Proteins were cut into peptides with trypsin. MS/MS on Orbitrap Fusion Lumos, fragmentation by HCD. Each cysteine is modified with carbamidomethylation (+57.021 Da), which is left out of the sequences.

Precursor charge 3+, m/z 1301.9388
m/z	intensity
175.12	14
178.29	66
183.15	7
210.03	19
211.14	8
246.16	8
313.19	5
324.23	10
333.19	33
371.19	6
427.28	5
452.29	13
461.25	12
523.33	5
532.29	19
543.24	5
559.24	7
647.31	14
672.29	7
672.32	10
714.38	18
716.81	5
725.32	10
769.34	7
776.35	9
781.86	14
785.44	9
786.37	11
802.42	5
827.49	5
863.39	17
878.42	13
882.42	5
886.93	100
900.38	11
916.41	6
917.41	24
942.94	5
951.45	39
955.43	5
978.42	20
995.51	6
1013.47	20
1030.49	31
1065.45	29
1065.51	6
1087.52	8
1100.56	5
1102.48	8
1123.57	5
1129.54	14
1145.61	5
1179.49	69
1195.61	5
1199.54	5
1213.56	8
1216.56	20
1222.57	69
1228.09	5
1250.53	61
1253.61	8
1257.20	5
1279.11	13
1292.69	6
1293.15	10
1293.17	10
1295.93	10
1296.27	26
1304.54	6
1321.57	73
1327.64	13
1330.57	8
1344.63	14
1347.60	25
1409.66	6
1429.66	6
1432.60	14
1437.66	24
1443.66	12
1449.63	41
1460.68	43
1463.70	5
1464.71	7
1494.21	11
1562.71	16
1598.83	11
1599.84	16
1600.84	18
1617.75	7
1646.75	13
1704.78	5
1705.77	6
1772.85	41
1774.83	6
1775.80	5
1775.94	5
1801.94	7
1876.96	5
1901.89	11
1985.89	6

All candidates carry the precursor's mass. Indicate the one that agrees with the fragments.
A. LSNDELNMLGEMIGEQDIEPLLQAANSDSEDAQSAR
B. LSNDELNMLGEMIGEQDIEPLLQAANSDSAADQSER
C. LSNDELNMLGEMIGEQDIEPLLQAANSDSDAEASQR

The answer is A. Number of matched b and y ions: 38 for A, 34 for B and 35 for C.

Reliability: confident
Fragment assignments: 886.93 y17²⁺; 1321.57 y13; 1222.57 y23²⁺; 1179.49 y11; 1250.53 y12; 1460.68 b13; 1449.63 y14; 1772.85 y17; 951.45 y18²⁺; 333.19 y3; 1030.49 b9; 1065.45 y10; 1296.27 prec-NH3³⁺; 1347.60 b12; 1437.66 y27²⁺; 917.41 b8; 1216.56 b11; 1013.47 b9-NH3; 978.42 y9; 532.29 y5; 863.39 y8; 1562.71 y15; 1344.63 y25²⁺; 175.12 y1; 1432.60 y14-NH3; 781.86 y15²⁺; 1129.54 y21²⁺; 647.31 y6; 1279.11 y24²⁺; 452.29 internal-PLLQ; 878.42 y17-NH3²⁺; 1646.75 b15; 1443.66 b13-NH3; 461.25 y4; 786.37 b7; 1901.89 y18; 900.38 b8-NH3; 1494.21 y28²⁺; 725.32 y14²⁺; 1295.93 prec-H2O³⁺; 672.32 b6; 324.23 internal-PLL; 776.35 y7; 211.14 internal-PL; 1087.52 b10; 1213.56 y23-H2O²⁺; 1330.57 b12-NH3; 246.16 y2; 769.34 b7-NH3; 183.15 internal-PL-CO; 559.24 b5; 1065.51 y20²⁺; 1304.54 y13-NH3; 1985.89 b18-NH3; 942.94 y18-NH3²⁺; 313.19 internal-LQA; 523.33 internal-PLLQA; 1199.54 b11-NH3